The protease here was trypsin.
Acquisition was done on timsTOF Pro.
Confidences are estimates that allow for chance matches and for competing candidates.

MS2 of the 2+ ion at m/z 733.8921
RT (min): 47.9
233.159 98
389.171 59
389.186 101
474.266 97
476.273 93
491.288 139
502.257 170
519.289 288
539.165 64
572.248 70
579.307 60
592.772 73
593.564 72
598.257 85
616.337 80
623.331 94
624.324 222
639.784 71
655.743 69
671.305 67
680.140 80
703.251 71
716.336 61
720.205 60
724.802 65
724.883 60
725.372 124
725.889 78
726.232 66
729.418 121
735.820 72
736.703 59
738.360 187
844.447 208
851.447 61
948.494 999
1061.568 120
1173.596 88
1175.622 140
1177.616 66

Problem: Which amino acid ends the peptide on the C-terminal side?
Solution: Lysine (K).

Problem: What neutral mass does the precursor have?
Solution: That works out to 1465.770 Da: (m/z − 1.00728) × 2.

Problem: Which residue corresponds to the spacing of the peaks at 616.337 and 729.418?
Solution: The separation is 113.081, consistent with leucine or isoleucine (L/I) at residue mass 113.084.

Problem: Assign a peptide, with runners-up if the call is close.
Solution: KYNLPIDELSFK, probability 99%

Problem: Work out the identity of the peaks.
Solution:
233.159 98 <n/a>
389.171 59 <n/a>
389.186 101 <b3-NH3>
474.266 97 <n/a>
476.273 93 <y4-H2O>
491.288 139 <a4>
502.257 170 <b4-NH3>
519.289 288 <b4>
539.165 64 <n/a>
572.248 70 <n/a>
579.307 60 <y10-H2O^2+>
592.772 73 <n/a>
593.564 72 <n/a>
598.257 85 <n/a>
616.337 80 <b5>
623.331 94 <y5>
624.324 222 <n/a>
639.784 71 <n/a>
655.743 69 <n/a>
671.305 67 <n/a>
680.140 80 <n/a>
703.251 71 <n/a>
716.336 61 <n/a>
720.205 60 <n/a>
724.802 65 <n/a>
724.883 60 <precursor-H2O^2+>
725.372 124 <precursor-NH3^2+>
725.889 78 <n/a>
726.232 66 <n/a>
729.418 121 <b6>
735.820 72 <n/a>
736.703 59 <n/a>
738.360 187 <y6>
844.447 208 <b7>
851.447 61 <y7>
948.494 999 <y8>
1061.568 120 <y9>
1173.596 88 <b10>
1175.622 140 <y10>
1177.616 66 <n/a>

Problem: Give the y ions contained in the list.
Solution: y5, y6, y7, y8, y9 and y10.